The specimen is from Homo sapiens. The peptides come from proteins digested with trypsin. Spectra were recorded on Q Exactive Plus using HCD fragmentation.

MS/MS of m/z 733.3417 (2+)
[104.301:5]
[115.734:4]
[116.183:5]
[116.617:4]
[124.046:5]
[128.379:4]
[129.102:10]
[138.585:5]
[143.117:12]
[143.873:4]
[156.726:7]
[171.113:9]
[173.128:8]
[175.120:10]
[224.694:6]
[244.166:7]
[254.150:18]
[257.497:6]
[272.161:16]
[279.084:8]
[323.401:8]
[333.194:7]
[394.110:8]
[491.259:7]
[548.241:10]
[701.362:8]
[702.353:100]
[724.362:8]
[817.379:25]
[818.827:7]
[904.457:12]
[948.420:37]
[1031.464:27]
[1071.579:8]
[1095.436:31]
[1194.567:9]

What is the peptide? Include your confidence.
{"AVTVM(ox)MDPNSTQR": "98%"}

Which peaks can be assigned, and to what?
a2 = 143.117 | b2 = 171.113 | y1 = 175.120 | a3 = 244.166 | b3-18 = 254.150 | b3 = 272.161 | int M(ox)M = 279.084 | int M(ox)MD = 394.110 | y4 = 491.259 | y6 = 702.353 | y7 = 817.379 | y8 = 948.420 | y9-64 = 1031.464

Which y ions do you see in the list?
y1, y4, y6, y7 and y8.

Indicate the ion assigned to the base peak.
For m/z 702.353, the assignment is y6: the last 6 residues (PNSTQR), charge 1+.

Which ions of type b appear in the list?
b2 and b3.